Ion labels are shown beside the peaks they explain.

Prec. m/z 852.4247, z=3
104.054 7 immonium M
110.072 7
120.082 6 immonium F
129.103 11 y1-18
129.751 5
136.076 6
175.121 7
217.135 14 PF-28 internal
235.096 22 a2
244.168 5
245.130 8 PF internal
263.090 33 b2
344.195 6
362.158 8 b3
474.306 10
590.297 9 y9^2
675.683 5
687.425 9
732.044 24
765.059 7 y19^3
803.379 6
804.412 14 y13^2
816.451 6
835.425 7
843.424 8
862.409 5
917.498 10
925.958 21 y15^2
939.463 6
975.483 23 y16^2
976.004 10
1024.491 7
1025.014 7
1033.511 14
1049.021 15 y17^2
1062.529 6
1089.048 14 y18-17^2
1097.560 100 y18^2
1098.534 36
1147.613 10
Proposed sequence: MMVPFVNETLVDFRQESNRDK
Assignment confidence: 90%
Molecular formula: C110H175N31O35S2
Calculated monoisotopic mass: 2554.2308 Da
Precursor mass error: +8.4 ppm
Intensity explained: 58%
Cleavages seen: 7 of 20
From protein: L-glutamate gamma-semialdehyde dehydrogenase (DEACI_1914, A0A8S0X513)
Precursor neutral mass: 2554.252 Da

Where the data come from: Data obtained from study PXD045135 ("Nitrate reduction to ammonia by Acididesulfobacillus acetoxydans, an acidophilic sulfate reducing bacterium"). The sample originates from Acididesulfobacillus acetoxydans. Sample conditions: strain: DSM 29876; material: cells; medium: anoxic basal medium with glycerol and yeast extract; time: mid-exponential phase; treatment: nitrate as electron acceptor (20 mM nitrate). Protein cleavage by trypsin. Data were collected with HCD fragmentation on Orbitrap Exploris 480.